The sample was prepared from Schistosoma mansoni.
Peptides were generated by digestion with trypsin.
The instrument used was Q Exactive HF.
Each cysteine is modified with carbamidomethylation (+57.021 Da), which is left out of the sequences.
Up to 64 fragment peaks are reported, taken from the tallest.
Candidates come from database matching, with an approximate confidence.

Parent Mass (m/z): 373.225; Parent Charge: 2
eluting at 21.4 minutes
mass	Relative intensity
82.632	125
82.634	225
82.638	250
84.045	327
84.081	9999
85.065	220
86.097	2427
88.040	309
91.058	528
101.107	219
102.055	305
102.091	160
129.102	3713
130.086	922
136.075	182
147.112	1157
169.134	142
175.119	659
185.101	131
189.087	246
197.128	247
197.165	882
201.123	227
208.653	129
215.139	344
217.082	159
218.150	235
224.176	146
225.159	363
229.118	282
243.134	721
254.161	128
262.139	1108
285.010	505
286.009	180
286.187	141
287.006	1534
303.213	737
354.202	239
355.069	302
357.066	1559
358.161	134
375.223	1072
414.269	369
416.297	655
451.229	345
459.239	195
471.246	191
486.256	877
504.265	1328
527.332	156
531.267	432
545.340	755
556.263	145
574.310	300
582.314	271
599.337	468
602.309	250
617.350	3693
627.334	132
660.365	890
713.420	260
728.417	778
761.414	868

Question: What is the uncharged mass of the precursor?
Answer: 744.435 Da, where the mass equals 2 times (m/z − 1.00728).

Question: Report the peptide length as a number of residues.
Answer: Number of residues: 7.

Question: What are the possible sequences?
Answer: TVLGLDK, 95%

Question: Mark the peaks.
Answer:
m/z 84.08: immonium K-NH3
m/z 86.10: immonium L/I
m/z 88.04: immonium D
m/z 101.11: immonium K
m/z 129.10: y1-H2O
m/z 130.09: y1-NH3
m/z 147.11: y1
m/z 201.12: b2
m/z 262.14: y2
m/z 375.22: y3
m/z 599.34: b6
Probable second peptide in the scan: KIDTDEIKR [z=3] - y1 175.12, y2 303.21, y3 416.30, y4 545.34, y5 660.37, y6 761.41